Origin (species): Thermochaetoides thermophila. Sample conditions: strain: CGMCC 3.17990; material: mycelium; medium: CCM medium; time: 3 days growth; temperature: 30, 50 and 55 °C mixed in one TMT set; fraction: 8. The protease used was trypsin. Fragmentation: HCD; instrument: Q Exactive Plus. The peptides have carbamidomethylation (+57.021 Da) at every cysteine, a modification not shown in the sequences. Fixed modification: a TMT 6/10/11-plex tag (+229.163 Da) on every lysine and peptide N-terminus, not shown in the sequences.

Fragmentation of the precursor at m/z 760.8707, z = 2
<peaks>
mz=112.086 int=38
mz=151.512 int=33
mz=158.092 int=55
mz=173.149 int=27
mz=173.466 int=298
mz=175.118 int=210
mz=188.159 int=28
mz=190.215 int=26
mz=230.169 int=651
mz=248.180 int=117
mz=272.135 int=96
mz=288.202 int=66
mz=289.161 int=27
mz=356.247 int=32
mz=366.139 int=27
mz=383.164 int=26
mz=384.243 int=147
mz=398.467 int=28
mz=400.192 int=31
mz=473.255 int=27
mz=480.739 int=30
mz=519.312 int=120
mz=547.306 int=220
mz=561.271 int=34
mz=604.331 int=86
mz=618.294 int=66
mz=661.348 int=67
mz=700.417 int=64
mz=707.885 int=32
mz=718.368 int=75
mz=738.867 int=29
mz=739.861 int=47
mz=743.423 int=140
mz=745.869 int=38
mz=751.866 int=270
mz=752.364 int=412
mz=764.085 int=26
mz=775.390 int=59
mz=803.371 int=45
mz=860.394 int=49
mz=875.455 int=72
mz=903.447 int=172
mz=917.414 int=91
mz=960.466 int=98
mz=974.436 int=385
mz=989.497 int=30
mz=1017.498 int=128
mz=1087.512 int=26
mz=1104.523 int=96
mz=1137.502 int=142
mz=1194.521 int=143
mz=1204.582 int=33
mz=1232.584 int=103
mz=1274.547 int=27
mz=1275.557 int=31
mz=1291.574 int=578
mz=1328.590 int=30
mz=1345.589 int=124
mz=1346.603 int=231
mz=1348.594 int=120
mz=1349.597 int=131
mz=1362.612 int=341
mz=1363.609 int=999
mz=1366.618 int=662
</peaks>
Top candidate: PGYGGGGQGGSQNR (almost certain, 99%)
Modified residues: only the fixed ones
Error: -4.1 ppm
Explained intensity: 49%
Bond coverage: 13 of 13
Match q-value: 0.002
From protein: Transcription initiation factor TFIID subunit 10 (CTHT_0007610, G0RYR4)
Protein positions: 165-178
Organism: Chaetomium thermophilum
Neutral mass: 1519.727 Da
Stretches of unproven order: none
Fragment assignments:
ion	m/z
immonium R-NH3	112.086
y(1)-NH3	158.092
y(1)	175.118
whole tag	230.169
y(2)-NH3	272.135
y(2)	289.161
a(2)	356.247
b(2)	384.243
y(3)-NH3	400.192
a(3)	519.312
b(3)	547.306
y(5)	561.271
b(4)	604.331
y(6)	618.294
b(5)	661.348
b(6)	718.368
precursor-H2O++	751.866
precursor-NH3++	752.364
b(7)	775.390
y(8)	803.371
y(9)	860.394
a(8)	875.455
b(8)	903.447
y(10)	917.414
b(9)	960.466
y(11)	974.436
a(10)	989.497
b(10)	1017.498
b(11)	1104.523
y(12)	1137.502
y(13)	1194.521
a(12)	1204.582
b(12)	1232.584